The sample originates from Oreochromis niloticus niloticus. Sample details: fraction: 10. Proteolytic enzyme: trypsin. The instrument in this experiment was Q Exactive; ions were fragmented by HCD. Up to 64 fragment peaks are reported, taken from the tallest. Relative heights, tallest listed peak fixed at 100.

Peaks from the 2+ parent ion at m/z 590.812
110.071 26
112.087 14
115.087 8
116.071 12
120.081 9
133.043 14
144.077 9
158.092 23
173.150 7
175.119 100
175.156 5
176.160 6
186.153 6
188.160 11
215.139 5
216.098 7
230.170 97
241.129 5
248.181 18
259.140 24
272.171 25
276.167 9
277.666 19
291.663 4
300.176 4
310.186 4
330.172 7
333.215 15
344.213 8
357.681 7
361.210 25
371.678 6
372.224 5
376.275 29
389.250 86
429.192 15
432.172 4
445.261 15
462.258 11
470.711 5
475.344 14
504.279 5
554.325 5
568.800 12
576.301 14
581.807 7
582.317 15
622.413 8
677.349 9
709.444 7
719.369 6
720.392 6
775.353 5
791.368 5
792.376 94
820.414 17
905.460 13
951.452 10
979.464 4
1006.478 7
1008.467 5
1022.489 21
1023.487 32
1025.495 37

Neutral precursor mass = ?
It comes to 1179.609 Da, via (m/z − 1.00728) × 2.

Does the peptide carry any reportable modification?
Yes. Present: a TMT 6/10/11-plex tag on the N-terminus.

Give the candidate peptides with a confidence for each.
[TMT6plex]-MTNTDLTR
Posterior probability: 99%

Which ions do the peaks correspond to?
112.087 Imm-R-NH3 | 158.092 y1-NH3 | 175.119 y1 | 215.139 int LT | 216.098 int TN | 230.170 tag ion | 259.140 y2-NH3 | 276.167 y2 | 333.215 a1 | 361.210 b1 | 372.224 y3-NH3 | 389.250 y3 | 432.172 int TNTD | 462.258 b2 | 504.279 y4 | 576.301 b3 | 581.807 parent-H2O++ | 677.349 b4 | 719.369 y6 | 775.353 b5-NH3 | 792.376 b5 | 820.414 y7 | 905.460 b6

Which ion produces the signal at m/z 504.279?
It is y4 at m/z 504.279: the last 4 residues (DLTR), charge 1+.

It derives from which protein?
Ribosomal protein L4 (RPL4, A0A669CHM8), residues 284 to 291.